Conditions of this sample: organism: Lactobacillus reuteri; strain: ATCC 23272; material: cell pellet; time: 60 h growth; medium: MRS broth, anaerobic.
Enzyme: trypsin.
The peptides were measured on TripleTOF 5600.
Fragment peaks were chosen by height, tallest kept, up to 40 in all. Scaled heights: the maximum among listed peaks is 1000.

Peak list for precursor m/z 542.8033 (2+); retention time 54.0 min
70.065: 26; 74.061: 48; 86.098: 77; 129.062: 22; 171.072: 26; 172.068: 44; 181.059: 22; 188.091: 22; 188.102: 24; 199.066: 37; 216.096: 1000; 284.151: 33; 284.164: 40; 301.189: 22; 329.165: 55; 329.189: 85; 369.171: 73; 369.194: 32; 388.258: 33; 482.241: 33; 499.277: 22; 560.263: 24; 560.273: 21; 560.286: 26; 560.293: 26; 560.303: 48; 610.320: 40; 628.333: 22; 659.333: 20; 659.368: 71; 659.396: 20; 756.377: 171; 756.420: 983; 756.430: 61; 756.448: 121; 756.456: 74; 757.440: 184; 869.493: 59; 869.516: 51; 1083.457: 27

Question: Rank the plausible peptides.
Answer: TNIPVGDLQK
Match confidence: 99%

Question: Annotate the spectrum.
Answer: 388.258 y3 +LQK | 560.303 y5 +GD | 659.368 y6 +V | 756.420 y7 +P | 869.516 y8 +I | 216.096 b2 +TN | 329.189 b3 +I | 199.066 b2-NH3 | 74.061 a1 | 188.102 a2 | 301.189 a3 | 369.171 internal-PVGD | 610.320 internal-PVGDLQ | 70.065 Imm-P | 86.098 Imm-L/I

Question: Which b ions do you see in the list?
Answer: b2 and b3.

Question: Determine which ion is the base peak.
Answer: The peak at m/z 216.096 belongs to b2, i.e. the first 2 residues (TN), charge 1+.

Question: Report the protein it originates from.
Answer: ATPase AAA-2 domain protein (Lreu_1327, A5VL60, Limosilactobacillus reuteri), residues 411 to 420.